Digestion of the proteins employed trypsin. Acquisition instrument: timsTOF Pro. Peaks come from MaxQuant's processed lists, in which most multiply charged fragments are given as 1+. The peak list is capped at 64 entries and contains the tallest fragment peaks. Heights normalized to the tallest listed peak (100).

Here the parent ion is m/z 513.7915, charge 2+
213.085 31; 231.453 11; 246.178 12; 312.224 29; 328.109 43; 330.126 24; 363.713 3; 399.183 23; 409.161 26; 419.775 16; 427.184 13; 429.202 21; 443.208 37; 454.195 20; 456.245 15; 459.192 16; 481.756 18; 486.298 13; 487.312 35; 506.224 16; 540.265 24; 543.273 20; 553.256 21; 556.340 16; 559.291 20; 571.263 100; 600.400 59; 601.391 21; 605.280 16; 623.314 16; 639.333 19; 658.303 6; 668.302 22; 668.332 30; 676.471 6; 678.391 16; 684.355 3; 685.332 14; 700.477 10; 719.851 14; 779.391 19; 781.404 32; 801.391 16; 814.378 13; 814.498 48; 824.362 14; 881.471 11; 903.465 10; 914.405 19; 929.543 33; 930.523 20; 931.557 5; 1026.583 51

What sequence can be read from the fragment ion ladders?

Since the precursor at m/z 513.7915 has charge 2+, its neutral mass is 1025.568 Da.

Beginning at water plus a proton (19.018), read the y ions from the C-terminus:
y2 246.178: +227.160 = tentatively K + V, order unknown
y4 487.312: +241.134 = tentatively L/I + Q, order unknown
y5 600.400: +113.088 = L/I
y7 814.498: +214.098 = tentatively D + V, order unknown
y8 929.543: +115.045 = D
Mass difference, last y ion to MH+: 97.03 = P

Reading the b ions from the N-terminus, with a proton (1.007) as the start:
b2 213.085: +212.078 = tentatively D + P, order unknown
b3 328.109: +115.024 = D
b4 427.184: +99.075 = V
b5 540.265: +113.081 = L/I
b6 668.332: +128.067 = Q
b7 781.404: +113.072 = L/I
Last b ion to whole peptide (MH+, less water): 227.16 = tentatively K + V, order unknown

Combined: PDDVLQL{227.160}. These steps give only the mass of each gap. Leu and Ile weigh the same, so both are written L.

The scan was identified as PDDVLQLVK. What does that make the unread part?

227.160 = VK (calculated 227.163)
Whole peptide: calculated 1025.576 Da, measured 1025.568.

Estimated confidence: confident
Interpreted peaks:
  213.085 b2
  246.178 y2
  328.109 b3
  330.126 DDV internal
  399.183 a4
  427.184 b4
  443.208 DDVL internal
  456.245 DVLQ internal
  487.312 y4
  540.265 b5
  600.400 y5
  668.332 b6
  781.404 b7
  814.498 y7
  929.543 y8
  1026.583 precursor